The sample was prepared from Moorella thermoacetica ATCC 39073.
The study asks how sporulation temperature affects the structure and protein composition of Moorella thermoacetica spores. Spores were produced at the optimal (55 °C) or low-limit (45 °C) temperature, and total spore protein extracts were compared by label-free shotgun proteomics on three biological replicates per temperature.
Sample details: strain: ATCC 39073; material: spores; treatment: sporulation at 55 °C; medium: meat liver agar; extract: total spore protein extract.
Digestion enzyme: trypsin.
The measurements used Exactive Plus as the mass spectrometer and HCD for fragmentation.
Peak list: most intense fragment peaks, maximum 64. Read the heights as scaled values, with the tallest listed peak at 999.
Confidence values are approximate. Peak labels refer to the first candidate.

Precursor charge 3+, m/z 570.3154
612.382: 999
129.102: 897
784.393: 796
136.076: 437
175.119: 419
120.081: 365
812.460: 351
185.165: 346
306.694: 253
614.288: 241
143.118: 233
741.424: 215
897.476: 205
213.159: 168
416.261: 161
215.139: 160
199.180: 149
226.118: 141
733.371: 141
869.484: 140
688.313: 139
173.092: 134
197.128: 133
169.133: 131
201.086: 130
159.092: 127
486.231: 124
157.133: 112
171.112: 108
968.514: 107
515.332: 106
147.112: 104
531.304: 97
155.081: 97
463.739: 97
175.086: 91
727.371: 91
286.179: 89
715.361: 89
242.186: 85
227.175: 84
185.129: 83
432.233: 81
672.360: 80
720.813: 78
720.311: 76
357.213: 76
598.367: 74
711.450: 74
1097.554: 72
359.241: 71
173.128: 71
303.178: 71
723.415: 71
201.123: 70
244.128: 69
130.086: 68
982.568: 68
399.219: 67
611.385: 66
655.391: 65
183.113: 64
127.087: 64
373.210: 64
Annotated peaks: 175.119 = y1 +R, 303.178 = y2 +Q, 416.261 = y3 +I, 515.332 = y4 +V, 612.382 = y5 +P, 306.694 = y5^2+, 741.424 = y6 +E, 812.460 = y7 +A, 982.568 = y9 +GI, 486.231 = b4, 614.288 = b5 +Q, 727.371 = b6 +L, 784.393 = b7 +G, 897.476 = b8 +I, 968.514 = b9 +A, 1097.554 = b10 +E, 723.415 = y6-H2O, 869.484 = a8, 143.118 = LG-CO internal, 157.133 = IA-CO internal, 169.133 = PV-CO internal, 171.112 = LG internal, 173.092 = AE-CO internal, 185.129 = IA internal, 185.165 = VI-CO internal, 197.128 = PV internal, 201.086 = AE internal, 213.159 = VI internal
Possible identities:
- DRVDQLGIAEPVIQR	0.99
Mods: none
Formula: C73H125N23O24
Calculated monoisotopic mass: 1707.9268 Da
Backbone bonds with an ion: 11 of 14
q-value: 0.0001
Order not fixed by the main ion series: D1-D4